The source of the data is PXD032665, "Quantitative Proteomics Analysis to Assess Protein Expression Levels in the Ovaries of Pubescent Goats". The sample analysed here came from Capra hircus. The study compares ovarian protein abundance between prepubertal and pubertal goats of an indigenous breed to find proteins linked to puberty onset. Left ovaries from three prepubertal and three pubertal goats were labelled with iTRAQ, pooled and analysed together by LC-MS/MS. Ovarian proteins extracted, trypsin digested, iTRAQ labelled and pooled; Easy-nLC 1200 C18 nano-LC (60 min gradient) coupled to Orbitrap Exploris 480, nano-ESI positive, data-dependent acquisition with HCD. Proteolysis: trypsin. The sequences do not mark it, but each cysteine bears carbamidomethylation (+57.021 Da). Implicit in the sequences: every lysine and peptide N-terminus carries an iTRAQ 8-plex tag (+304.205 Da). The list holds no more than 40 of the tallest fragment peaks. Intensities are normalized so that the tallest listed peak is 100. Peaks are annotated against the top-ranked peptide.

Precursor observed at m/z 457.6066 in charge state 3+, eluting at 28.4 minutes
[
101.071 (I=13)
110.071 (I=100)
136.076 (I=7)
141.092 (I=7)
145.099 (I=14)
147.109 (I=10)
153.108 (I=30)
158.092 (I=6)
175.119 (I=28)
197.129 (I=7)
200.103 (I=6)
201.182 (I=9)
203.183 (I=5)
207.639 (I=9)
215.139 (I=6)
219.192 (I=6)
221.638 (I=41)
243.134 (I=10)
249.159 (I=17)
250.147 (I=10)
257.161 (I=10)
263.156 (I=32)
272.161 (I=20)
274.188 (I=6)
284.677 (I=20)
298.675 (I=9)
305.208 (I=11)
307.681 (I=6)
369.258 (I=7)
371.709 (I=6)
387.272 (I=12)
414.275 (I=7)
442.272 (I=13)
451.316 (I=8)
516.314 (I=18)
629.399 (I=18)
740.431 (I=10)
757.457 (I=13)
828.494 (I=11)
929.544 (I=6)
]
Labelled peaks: 175.119 y1 | 274.188 y2 | 387.272 y3 | 516.314 y4 | 629.399 y5 | 757.457 y6 | 828.494 y7 | 929.544 y8 | 442.272 b1 | 221.638 b1++ | 272.161 b2++ | 307.681 b3++ | 371.709 b4++ | 158.092 y1-NH3 | 257.161 y2-NH3 | 369.258 y3-H2O | 250.147 y4-NH3++ | 740.431 y6-NH3 | 263.156 b2-H2O++ | 298.675 b3-H2O++ | 414.275 a1 | 200.103 internal AQ | 215.139 internal IE-CO | 243.134 internal IE | 101.071 immonium Q | 110.071 immonium H
Possible peptides:
1. HTAQIEIVR (near certain)
Molecular formula: C53[13C]7H103N18[15N]O17
Theoretical neutral mass: 1369.7985 Da
Explained intensity: 73%
Bonds covered: 8 of 8
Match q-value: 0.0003
Measured neutral mass: 1369.798 Da
Order not fixed by the main ion series: none